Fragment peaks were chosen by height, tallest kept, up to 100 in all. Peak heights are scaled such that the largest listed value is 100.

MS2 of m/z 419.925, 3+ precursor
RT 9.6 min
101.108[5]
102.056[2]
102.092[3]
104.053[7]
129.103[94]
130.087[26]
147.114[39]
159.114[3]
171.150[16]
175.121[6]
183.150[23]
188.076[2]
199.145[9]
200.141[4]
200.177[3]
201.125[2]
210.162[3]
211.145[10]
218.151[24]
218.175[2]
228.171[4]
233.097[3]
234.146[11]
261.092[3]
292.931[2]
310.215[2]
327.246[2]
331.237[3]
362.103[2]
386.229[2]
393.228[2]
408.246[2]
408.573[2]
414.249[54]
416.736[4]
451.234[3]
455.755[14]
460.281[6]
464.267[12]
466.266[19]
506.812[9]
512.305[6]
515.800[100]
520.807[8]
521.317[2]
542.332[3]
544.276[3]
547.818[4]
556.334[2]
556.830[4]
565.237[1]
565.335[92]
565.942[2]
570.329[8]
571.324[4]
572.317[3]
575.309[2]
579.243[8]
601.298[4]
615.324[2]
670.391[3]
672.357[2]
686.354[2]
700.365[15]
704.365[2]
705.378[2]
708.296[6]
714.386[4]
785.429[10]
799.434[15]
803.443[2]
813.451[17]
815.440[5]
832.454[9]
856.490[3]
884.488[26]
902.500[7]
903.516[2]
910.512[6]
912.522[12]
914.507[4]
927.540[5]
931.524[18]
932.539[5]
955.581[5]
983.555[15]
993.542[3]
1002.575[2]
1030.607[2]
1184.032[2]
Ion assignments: 147.114 y1 +K, 218.151 y2 +A, 331.237 y3 +I, 460.281 y4 +E, 575.309 y5 +D, 832.454 y7 +TR, 416.736 y7++, 931.524 y8 +V, 466.266 y8++, 1030.607 y9 +V, 515.800 y9++, 565.335 y10++ +V, 228.171 b2 +KV, 327.246 b3 +V, 927.540 b8, 464.267 b8++, 520.807 b9++ +I, 556.334 b10++ +A, 129.103 y1-H2O, 130.087 y1-NH3, 200.141 y2-H2O, 201.125 y2-NH3, 714.386 y6-NH3, 815.440 y7-NH3, 914.507 y8-NH3, 556.830 y10-NH3++, 210.162 b2-H2O, 211.145 b2-NH3, 310.215 b3-NH3, 910.512 b8-NH3, 455.755 b8-NH3++, 512.305 b9-NH3++, 547.818 b10-NH3++, 101.108 a1, 200.177 a2, 414.249 precursor-NH3+++, 171.150 int VV-CO, 199.145 int VV, 102.056 imm(E)
Best match: KVVVTRDEIAK, 99%
Modified residues: none
Formula: C55H100N16O17
Intensity explained: 69%
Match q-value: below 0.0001
Protein match: Peptidyl-prolyl cis-trans isomerase domain protein (DVU_1901, Q72AT9)
Location: 190-200
Organism: Nitratidesulfovibrio vulgaris
Precursor neutral mass: 1256.753 Da

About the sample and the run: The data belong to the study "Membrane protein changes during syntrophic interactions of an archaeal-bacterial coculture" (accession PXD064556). The study's record names Nitratidesulfovibrio vulgaris str. Hildenborough and Methanococcus maripaludis S2. Sample details: material: whole cells; medium: CCMA medium, anaerobic, 37 °C; time: stationary phase. Protease used: trypsin. Data were collected with HCD fragmentation on Orbitrap Exploris 480.